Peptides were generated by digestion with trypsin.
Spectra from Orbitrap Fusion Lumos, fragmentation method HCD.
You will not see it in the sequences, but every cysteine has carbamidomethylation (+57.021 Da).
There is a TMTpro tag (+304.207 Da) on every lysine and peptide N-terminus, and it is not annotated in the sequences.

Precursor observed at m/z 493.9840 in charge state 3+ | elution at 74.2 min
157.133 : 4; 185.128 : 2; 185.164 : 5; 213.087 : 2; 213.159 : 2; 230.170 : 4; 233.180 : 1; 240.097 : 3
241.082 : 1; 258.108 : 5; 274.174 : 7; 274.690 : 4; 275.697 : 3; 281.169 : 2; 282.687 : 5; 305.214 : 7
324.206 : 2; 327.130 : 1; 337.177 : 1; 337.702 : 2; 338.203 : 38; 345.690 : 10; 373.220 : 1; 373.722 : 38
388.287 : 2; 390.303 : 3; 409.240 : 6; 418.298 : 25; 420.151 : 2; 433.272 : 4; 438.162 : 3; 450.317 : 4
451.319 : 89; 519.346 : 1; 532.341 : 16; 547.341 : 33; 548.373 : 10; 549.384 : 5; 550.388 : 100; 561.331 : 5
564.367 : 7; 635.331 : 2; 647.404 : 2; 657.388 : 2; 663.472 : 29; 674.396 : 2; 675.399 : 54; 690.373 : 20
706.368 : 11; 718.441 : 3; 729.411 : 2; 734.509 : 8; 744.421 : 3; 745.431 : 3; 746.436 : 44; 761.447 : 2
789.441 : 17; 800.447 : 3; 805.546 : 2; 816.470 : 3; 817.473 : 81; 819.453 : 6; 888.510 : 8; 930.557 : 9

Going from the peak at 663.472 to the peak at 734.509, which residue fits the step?
A gap of 71.037 fits alanine (A), residue mass 71.037.

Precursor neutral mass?
Applying (m/z − 1.00728) × 3 yields 1478.930 Da.

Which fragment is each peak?
451.319 (y1 +K), 550.388 (y2 +V), 275.697 (y2²⁺), 663.472 (y3 +I), 734.509 (y4 +A), 805.546 (y5 +A), 418.298 (b1 +L), 547.341 (b2 +E), 675.399 (b3 +Q), 746.436 (b4 +A), 817.473 (b5 +A), 930.557 (b6 +I), 657.388 (b3-H2O), 729.411 (b4-NH3), 800.447 (b5-NH3), 390.303 (a1), 519.346 (a2), 647.404 (a3), 718.441 (a4), 157.133 (AI-CO internal), 185.128 (AI internal), 185.164 (IV-CO internal), 213.159 (IV internal), 240.097 (EQ-H2O internal), 258.108 (EQ internal), 305.214 (cleaved tag)

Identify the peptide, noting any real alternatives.
LEQAAIVK
Assignment confidence: high